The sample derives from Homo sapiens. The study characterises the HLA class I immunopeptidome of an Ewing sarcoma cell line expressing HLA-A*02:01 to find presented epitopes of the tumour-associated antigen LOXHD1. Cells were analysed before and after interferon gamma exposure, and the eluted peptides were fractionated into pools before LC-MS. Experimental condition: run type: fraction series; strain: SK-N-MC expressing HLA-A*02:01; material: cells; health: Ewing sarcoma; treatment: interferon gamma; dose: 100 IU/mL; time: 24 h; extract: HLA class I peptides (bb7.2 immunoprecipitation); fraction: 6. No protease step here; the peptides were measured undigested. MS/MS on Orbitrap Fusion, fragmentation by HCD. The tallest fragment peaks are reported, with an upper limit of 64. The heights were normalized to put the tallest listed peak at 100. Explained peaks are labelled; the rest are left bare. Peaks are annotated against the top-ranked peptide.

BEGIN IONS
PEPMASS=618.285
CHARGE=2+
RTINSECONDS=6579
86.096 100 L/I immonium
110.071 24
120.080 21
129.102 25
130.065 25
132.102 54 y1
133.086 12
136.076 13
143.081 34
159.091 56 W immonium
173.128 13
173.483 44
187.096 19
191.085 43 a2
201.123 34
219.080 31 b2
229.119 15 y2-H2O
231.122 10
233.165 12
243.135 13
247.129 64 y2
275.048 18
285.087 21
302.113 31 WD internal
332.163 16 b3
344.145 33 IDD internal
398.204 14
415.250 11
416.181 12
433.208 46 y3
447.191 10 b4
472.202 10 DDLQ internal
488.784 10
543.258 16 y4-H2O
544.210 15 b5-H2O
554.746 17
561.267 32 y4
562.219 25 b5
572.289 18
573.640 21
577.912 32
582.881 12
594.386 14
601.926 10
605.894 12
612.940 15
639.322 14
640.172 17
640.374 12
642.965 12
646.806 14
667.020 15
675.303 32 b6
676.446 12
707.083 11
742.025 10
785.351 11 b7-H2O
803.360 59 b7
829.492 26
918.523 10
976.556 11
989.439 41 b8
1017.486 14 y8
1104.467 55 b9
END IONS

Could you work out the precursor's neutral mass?
1234.555 Da, calculated as (m/z − 1.00728) × 2.

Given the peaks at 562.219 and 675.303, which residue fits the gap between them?
Gap: 113.084 | Match: leucine or isoleucine (L/I) | Residue mass: 113.084

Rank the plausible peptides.
SMIDDLQWDI
Probability correct: 99%